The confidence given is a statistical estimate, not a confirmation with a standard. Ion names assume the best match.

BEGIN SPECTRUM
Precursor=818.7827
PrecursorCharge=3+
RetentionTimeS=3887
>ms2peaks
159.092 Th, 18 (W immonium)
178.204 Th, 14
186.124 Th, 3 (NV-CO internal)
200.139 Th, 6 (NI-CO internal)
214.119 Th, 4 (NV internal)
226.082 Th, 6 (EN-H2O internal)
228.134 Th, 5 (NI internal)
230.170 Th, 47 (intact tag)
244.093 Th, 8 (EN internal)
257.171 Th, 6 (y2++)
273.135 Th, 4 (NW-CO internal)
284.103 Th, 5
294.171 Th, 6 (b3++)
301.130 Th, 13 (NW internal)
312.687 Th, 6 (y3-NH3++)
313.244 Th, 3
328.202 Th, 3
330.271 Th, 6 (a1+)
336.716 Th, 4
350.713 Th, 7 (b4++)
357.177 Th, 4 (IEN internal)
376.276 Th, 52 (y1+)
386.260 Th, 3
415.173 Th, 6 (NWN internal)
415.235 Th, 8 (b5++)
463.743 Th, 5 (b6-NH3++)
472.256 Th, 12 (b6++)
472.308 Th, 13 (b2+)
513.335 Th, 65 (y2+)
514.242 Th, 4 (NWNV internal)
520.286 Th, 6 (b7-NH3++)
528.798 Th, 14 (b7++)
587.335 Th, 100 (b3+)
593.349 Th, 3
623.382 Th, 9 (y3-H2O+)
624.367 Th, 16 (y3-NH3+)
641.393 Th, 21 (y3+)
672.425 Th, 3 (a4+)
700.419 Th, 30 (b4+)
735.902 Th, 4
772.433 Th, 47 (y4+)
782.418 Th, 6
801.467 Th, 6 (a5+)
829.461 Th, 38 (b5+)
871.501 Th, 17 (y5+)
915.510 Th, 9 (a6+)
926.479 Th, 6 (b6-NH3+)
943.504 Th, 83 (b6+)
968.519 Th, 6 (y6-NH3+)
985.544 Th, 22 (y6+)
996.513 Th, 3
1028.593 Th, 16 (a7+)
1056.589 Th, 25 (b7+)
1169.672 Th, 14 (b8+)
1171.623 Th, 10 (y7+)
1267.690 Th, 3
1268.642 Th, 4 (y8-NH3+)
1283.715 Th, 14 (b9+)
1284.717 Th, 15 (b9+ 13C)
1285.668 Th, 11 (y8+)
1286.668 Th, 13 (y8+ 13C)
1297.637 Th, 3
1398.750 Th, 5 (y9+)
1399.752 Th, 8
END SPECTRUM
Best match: K[+229.1629]NDIENILNWNVMQHK[+229.1629] (prob. 70%); or [+229.1629]-KNDIENILNWNVMQHK[+229.1629] (prob. 30%)
From protein: Cytoplasmic aconitate hydratase (Aco1, P28271) | Location: 57-72 | Observed mass: 2453.326 Da

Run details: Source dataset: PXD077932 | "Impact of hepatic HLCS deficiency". The biological source of the sample is Mus musculus. The peptides come from proteins digested with trypsin. Acquisition details: instrument Orbitrap Fusion Lumos, fragmentation HCD.